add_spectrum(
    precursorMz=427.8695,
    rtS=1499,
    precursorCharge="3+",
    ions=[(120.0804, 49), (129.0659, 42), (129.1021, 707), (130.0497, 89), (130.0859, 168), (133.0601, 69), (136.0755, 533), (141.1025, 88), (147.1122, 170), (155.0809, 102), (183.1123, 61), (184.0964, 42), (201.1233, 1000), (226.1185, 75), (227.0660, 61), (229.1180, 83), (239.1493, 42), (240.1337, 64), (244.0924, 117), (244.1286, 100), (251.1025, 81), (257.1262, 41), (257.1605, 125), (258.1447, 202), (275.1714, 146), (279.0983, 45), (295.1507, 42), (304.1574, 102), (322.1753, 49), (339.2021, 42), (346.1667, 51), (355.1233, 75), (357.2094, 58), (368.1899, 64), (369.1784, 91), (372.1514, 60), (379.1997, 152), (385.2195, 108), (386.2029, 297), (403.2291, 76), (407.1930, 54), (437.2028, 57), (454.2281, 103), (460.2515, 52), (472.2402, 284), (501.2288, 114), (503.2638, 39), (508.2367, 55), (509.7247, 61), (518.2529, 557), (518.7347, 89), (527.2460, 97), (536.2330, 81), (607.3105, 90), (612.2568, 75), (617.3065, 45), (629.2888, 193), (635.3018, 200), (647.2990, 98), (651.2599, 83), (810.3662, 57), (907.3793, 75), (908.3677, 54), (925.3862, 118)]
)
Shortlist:
- DLKDYEDQQK (prob. 99%)
PTMs: none | Formula: C54H84N14O22 | Theoretical neutral mass: 1280.5885 Da | Mass error: -1.4 ppm | Explained intensity: 77% | Cleavages seen: 8 of 9 | Source protein: Fibrinogen alpha chain (FGA, P02671) | Protein positions: 193-202 | Species: Homo sapiens | Cleavage: one end was not made by the enzyme
Peak annotations:
* 129.1021 = y1-H2O
* 130.0859 = y1-NH3
* 136.0755 = imm. Y
* 147.1122 = y1
* 201.1233 = a2
* 229.1180 = b2
* 244.0924 = internal-DQ
* 244.1286 = internal-KD
* 251.1025 = internal-DY-CO
* 257.1262 = internal-QQ
* 257.1605 = y2-H2O
* 258.1447 = y2-NH3
* 275.1714 = y2
* 279.0983 = internal-DY
* 339.2021 = b3-H2O
* 357.2094 = b3
* 372.1514 = internal-DQQ
* 385.2195 = y3-H2O
* 386.2029 = y3-NH3
* 403.2291 = y3
* 407.1930 = internal-KDY
* 454.2281 = b4-H2O
* 472.2402 = b4
* 501.2288 = y4-NH3
* 518.2529 = y4
* 518.7347 = y8-NH3^2
* 527.2460 = y8^2
* 536.2330 = internal-KDYE
* 607.3105 = a5
* 629.2888 = y5-H2O
* 635.3018 = b5
* 647.2990 = y5
* 810.3662 = y6
* 907.3793 = y7-H2O
* 908.3677 = y7-NH3
* 925.3862 = y7

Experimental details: The sample material stems from Homo sapiens. Experimental condition: material: L-PRF conditioned medium; extract: conditioned medium, 3 kDa ultrafiltration. Cleavage enzyme: trypsin. The instrument was LTQ Orbitrap Elite, and the fragmentation method was HCD.